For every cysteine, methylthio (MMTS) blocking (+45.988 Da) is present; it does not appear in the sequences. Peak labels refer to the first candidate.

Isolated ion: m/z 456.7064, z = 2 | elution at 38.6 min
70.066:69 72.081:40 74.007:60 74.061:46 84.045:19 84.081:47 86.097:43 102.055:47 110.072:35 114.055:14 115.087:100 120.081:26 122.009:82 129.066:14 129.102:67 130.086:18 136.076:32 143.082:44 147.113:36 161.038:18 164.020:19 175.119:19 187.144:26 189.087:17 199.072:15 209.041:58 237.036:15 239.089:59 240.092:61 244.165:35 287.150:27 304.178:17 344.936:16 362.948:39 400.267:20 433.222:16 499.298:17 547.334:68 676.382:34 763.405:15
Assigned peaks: 147.113 -> y1, 244.165 -> y2, 400.267 -> y3, 547.334 -> y4, 676.382 -> y5, 763.405 -> y6, 237.036 -> b2, 129.102 -> y1-H2O, 130.086 -> y1-NH3, 122.009 -> a1, 209.041 -> a2, 433.222 -> int EFR, 70.066 -> imm(P), 84.045 -> imm(E-H2O), 84.081 -> imm(K-NH3), 102.055 -> imm(E), 120.081 -> imm(F)
Top candidate: CSEFRPK (confidence 0.99)
Modifications: only the fixed ones | Formula: C38H61N11O11S2 | Theoretical neutral mass: 911.3993 Da | Matched intensity: 46% | Protein match: High mobility group protein B3 (HMGB3, O15347) | Position in protein: 104-110 | Observed mass: 911.398 Da | Specificity: one end was not made by the enzyme | Order not shown by the fragments: none

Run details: Source organism: Homo sapiens. Digestion: trypsin. Instrument: Q Exactive, HCD.